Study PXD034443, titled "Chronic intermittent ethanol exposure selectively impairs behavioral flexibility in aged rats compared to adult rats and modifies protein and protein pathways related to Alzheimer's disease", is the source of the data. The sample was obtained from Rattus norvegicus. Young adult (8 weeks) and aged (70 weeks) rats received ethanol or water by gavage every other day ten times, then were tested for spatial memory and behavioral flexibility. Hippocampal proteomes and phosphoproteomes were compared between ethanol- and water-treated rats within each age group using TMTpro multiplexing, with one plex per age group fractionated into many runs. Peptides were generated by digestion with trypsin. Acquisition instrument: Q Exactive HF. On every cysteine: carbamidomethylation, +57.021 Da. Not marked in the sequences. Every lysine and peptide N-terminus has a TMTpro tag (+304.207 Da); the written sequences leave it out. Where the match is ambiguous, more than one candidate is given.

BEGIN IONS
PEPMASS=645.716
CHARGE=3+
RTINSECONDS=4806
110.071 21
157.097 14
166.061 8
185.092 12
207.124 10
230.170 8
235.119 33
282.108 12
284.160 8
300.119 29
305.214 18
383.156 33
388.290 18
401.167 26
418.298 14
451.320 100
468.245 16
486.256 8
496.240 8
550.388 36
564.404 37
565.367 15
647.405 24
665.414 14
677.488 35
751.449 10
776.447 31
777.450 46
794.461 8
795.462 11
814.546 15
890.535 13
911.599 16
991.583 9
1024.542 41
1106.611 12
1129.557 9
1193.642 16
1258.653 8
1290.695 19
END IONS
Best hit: LFWTGDPHLIK
Est. probability: 99%
Formula: C81[13C]14H145N17[15N]4O21; Intensity explained: 40%; Bonds covered: 8 of 10; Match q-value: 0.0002; Observed mass: 1934.126 Da; Stretches of unproven order: T4-D6
Peaks accounted for: {"110.071": "H immonium", "305.214": "whole tag", "418.298": "b1", "451.320": "y1", "564.404": "y2", "565.367": "b2", "677.488": "y3", "751.449": "b3", "814.546": "y4", "911.599": "y5", "1024.542": "b6", "1258.653": "b8"}